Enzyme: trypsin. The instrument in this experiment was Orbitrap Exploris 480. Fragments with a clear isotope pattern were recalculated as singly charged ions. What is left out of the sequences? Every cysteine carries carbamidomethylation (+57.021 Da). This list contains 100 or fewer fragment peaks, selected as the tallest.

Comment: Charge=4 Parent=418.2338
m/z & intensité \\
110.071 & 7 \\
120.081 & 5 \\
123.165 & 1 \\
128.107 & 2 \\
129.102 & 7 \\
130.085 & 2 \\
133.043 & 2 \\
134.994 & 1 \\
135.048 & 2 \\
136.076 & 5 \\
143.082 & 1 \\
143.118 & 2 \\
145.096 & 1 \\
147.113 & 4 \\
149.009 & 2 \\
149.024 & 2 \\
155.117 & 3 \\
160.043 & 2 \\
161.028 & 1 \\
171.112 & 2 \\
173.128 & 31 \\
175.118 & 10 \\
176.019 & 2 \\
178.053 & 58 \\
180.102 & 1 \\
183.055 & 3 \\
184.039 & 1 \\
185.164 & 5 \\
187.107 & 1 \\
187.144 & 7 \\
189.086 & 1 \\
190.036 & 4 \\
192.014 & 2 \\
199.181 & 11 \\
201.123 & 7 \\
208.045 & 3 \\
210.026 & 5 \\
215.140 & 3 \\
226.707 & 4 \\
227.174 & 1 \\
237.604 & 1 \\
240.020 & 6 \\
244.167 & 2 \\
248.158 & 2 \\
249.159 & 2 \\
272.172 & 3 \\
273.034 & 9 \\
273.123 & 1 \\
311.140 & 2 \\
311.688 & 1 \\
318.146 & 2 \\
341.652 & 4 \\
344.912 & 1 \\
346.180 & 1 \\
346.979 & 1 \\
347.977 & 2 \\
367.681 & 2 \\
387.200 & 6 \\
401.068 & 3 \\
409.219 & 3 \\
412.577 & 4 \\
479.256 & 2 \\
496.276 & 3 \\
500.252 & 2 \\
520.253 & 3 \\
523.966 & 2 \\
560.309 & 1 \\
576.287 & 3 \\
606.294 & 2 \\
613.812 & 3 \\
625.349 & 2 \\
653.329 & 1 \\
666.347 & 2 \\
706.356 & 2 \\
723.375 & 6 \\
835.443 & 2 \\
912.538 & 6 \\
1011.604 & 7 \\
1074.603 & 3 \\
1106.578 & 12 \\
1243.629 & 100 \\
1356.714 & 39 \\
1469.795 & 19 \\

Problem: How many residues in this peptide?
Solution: It has 14 residues.

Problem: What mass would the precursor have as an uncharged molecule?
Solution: Computed: 1668.906 Da. Method: (m/z − 1.00728) × 4.

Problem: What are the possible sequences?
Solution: TVIIHDRPDITHPR
Assignment confidence: 0.99
Other candidates: nothing close

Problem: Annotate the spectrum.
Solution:
110.071: imm. H
173.128: a2
175.118: y1
187.144: internal IT-28
199.181: internal II-28
201.123: b2
215.140: internal IT
227.174: internal II
272.172: y2
409.219: y7-18(2+)
496.276: y8(2+)
835.443: y7
1106.578: y9
1243.629: y10
1356.714: y11
1469.795: y12

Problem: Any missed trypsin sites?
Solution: No missed cleavages.

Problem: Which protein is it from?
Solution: SAFB-like transcription modulator (SLTM, Q9NWH9), residues 855 to 868.

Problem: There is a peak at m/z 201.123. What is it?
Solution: Assignment for m/z 201.123: b2, i.e. the first 2 residues (TV), charge 1+.